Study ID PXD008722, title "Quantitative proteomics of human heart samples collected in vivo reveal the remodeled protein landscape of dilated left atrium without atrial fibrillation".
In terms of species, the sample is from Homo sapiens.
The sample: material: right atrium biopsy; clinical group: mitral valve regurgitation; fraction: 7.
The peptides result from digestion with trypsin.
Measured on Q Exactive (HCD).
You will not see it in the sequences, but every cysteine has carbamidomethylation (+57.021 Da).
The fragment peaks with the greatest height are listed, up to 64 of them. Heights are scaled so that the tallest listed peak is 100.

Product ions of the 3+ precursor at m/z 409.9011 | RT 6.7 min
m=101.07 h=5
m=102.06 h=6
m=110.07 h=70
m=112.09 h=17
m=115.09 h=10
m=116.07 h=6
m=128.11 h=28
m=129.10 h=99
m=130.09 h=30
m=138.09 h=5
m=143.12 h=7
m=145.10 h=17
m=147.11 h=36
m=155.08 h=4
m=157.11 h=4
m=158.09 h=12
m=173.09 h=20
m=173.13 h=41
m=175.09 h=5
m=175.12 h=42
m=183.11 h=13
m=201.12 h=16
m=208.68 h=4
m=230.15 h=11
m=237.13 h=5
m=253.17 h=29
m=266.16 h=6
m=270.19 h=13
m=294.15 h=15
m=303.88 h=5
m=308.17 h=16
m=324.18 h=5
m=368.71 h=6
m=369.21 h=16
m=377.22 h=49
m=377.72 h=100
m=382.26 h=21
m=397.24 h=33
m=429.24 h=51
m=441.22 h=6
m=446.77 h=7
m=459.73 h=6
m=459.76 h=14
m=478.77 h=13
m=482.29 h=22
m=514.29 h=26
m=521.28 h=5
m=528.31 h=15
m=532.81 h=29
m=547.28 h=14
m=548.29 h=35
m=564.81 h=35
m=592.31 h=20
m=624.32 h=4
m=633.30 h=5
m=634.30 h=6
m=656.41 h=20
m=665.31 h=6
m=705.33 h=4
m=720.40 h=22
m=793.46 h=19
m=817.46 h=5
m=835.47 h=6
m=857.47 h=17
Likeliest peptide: VTAVHKANIM[+15.9949]K
Probability: 99%
Formula: C53H94N16O15S | Calculated mass: 1226.6805 Da | Precursor mass error: +0.8 ppm | Matched intensity: 55% | Observed mass: 1226.681 Da | Order not fixed by the main ion series: N8-I9
Fragment annotation: 147.11 (y1), 294.15 (y2), 521.28 (y4), 592.31 (y5), 720.40 (y6), 857.47 (y7), 429.24 (y7²⁺), 478.77 (y8²⁺), 514.29 (y9²⁺), 564.81 (y10²⁺), 201.12 (b2), 129.10 (y1-H2O), 130.09 (y1-NH3), 230.15 (y2-CH4SO), 528.31 (y5-CH4SO), 656.41 (y6-CH4SO), 793.46 (y7-CH4SO), 397.24 (y7-CH4SO²⁺), 446.77 (y8-CH4SO²⁺), 482.29 (y9-CH4SO²⁺), 532.81 (y10-CH4SO²⁺), 183.11 (b2-H2O), 173.13 (a2), 308.17 (internal-AVH), 110.07 (immonium H)